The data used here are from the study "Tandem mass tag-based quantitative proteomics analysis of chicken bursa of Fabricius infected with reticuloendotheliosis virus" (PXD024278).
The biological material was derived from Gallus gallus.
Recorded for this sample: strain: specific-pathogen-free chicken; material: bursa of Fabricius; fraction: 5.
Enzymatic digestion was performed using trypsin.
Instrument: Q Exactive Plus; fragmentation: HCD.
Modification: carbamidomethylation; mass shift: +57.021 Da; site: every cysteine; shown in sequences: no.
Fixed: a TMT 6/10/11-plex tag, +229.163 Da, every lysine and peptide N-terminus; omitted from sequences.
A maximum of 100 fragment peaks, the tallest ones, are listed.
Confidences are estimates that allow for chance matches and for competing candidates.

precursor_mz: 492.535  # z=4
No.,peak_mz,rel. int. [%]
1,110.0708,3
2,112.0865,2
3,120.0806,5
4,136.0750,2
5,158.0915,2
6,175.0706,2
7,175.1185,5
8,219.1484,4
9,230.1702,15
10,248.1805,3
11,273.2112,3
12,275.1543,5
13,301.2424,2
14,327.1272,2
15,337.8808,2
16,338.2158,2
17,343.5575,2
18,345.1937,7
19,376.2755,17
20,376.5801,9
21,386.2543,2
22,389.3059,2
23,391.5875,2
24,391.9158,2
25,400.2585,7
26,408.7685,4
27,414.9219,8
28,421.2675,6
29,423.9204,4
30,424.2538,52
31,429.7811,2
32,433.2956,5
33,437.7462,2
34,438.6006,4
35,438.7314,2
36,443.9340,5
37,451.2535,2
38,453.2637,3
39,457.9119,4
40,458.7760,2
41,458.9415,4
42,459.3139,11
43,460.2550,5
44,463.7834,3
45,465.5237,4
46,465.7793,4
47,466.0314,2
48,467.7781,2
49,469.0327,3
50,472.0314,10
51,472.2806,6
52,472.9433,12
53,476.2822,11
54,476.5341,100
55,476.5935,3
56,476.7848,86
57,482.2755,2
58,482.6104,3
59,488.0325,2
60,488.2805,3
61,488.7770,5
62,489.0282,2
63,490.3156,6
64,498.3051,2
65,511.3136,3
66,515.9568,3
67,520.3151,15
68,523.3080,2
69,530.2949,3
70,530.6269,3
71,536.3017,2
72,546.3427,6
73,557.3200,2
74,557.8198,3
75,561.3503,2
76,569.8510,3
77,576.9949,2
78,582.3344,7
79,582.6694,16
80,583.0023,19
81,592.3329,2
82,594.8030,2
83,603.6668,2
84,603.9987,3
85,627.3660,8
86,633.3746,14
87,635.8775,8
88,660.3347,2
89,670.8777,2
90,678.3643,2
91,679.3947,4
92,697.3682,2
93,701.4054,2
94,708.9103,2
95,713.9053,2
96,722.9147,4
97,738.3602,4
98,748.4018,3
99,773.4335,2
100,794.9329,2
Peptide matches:
* DKRPTVDSSM[Oxidation]K, 90%
Modifications: oxidation on M10
Theoretical neutral mass: 1966.1126 Da
Bonds covered: 6 of 10
Neutral mass: 1966.111 Da
Order not shown by the fragments: K2-R3, P4-D7
Peak assignments:
immonium R-NH3: 112.0865
intact tag: 230.1702
b1: 345.1937
y1: 376.2755
b3-NH3++: 421.2675
b7+++: 424.2538
b3++: 429.7811
b8+++: 453.2637
y2-CH4SO: 459.3139
p-CH4SO++++: 476.5341
p-CH4SO++++ 13C: 476.7848
b9+++: 482.2755
b9+++ 13C: 482.6104
p-H2O++++: 488.0325
p-NH3++++: 488.2805
b5-NH3++: 520.3151
y2: 523.3080
y3-CH4SO: 546.3427
b6-NH3++: 569.8510
y3-H2O: 592.3329
b7-NH3++: 627.3660
y4-CH4SO: 633.3746
b7++: 635.8775
b8-NH3++: 670.8777
b8++: 679.3947
y4: 697.3682
b9-H2O++: 713.9053
b9++: 722.9147
y5-CH4SO: 748.4018